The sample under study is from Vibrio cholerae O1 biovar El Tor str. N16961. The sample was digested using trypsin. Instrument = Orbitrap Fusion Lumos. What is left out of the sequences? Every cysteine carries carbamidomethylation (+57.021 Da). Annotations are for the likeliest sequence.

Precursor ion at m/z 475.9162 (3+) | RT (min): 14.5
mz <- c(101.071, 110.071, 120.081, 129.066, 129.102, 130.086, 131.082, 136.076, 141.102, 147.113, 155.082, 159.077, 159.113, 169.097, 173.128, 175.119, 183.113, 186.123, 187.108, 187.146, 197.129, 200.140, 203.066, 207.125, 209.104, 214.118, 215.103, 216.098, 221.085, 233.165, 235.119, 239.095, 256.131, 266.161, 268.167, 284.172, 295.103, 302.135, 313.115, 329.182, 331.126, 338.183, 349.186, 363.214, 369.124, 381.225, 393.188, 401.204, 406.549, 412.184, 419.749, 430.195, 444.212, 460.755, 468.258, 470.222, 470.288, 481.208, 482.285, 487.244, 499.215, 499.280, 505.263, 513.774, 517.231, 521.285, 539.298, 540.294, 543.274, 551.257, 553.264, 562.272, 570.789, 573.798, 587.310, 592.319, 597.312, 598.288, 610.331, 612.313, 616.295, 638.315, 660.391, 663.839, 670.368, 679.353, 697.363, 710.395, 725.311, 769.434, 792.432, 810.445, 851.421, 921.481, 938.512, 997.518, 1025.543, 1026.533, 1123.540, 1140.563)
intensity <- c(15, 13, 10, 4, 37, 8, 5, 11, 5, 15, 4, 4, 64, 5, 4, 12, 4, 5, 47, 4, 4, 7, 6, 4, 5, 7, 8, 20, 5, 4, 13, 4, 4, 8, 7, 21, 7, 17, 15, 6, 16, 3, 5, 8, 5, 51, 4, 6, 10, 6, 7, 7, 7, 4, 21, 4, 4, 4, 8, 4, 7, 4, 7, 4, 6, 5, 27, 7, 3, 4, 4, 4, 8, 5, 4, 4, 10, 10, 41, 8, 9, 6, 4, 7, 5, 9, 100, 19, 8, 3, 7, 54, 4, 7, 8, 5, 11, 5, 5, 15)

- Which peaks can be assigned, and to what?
  101.071,immonium Q
110.071,immonium H
129.102,y1-H2O
130.086,y1-NH3
131.082,int(SA-CO)
147.113,y1
159.077,int(SA)
159.113,a2
169.097,b2-H2O
187.108,b2
203.066,int(DS)
207.125,int(PH-CO)
215.103,int(VD)
216.098,int(SQ)
235.119,int(PH)
256.131,int(ASP)
266.161,y2-H2O
268.167,b3-H2O
284.172,y2
302.135,int(SVD)
313.115,int(DSQ-H2O)
329.182,int(SQL)
331.126,int(DSQ)
349.186,y7 2+
363.214,y3-H2O
381.225,y3
393.188,int(ASPH)
401.204,b4
430.195,int(VDSQ)
444.212,int(DSQL)
460.755,y9-H2O 2+
468.258,y4
470.222,b5-H2O
521.285,y5-H2O
539.298,y5
562.272,y11-NH3 2+
570.789,y11 2+
592.319,y6-H2O
598.288,b6-H2O
610.331,y6
616.295,b6
663.839,y13 2+
679.353,y7-H2O
697.363,y7
792.432,y8-H2O
810.445,y8
921.481,y9-NH3
938.512,y9
1025.543,y10
1123.540,y11-NH3
1140.563,y11

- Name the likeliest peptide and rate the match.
  VSVDSQLSAASPHK - 0.99

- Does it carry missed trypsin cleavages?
  There are none.

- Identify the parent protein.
  Flagellar secretion chaperone FliS (fliS, Q9KQ65), residues 11 to 24.